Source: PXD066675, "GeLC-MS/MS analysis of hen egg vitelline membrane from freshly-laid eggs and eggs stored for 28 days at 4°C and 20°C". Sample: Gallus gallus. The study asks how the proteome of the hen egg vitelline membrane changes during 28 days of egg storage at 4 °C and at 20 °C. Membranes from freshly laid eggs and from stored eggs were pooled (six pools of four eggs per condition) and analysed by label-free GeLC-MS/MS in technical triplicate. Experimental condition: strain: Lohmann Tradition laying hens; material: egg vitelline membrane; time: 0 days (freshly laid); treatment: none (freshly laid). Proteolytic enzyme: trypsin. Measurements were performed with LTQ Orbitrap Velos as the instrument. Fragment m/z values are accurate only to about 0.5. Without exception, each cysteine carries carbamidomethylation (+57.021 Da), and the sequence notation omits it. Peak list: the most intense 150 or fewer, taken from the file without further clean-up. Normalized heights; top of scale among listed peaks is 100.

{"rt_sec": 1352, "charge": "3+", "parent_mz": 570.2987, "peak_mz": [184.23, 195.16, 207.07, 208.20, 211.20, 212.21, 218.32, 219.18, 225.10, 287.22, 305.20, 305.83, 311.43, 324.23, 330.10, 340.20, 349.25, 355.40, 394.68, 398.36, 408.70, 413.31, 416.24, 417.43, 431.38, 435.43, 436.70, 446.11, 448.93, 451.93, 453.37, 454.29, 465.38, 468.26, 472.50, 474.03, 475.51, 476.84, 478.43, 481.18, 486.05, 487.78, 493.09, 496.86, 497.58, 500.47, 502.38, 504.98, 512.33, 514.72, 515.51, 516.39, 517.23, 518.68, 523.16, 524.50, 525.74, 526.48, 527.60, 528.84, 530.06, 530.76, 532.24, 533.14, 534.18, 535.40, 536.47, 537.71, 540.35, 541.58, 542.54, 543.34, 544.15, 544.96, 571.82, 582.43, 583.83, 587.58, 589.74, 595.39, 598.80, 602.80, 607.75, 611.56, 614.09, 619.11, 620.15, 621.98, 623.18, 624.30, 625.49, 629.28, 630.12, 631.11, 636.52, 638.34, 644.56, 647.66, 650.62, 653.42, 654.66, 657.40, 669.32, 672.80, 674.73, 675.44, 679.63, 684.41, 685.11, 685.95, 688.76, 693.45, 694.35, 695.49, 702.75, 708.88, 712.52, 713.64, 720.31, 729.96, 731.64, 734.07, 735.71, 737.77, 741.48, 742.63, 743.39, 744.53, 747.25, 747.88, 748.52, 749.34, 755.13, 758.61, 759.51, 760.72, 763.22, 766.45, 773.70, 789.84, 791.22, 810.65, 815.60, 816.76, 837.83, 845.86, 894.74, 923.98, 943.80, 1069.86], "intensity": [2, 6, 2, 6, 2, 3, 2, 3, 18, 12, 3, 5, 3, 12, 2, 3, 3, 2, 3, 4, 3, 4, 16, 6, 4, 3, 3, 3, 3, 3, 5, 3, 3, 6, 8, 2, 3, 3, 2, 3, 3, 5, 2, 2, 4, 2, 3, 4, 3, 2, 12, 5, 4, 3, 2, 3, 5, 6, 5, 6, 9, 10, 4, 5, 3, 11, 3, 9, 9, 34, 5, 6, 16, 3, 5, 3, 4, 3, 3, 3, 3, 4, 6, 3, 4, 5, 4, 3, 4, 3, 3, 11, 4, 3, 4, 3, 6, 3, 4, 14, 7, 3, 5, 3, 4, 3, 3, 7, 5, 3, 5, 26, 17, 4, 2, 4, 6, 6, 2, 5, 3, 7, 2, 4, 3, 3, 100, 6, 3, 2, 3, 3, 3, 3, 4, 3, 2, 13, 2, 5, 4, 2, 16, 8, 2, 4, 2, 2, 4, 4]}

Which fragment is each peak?
b2 = 225.10, b3 = 324.23, y4 = 416.24, y4+i = 417.43, b4 = 453.37, y9(2+) = 472.50, y5 = 515.51, y5+i = 516.39, y15(3+) = 541.58, y12(2+) = 629.28, b6 = 653.42, y13(2+) = 693.45, y14(2+) = 743.39, b7 = 766.45, y8 = 815.60, y8+i = 816.76

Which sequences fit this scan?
{"SHVEEALKGNEVPTAK": "99%"}

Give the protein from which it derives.
Apolipoprotein B (APOB, A0A8V0XV56), residues 605 to 620.

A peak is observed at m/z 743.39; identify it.
Ion y14(2+) is the peak at m/z 743.39: the last 14 residues (VEEALKGNEVPTAK), charge 2+.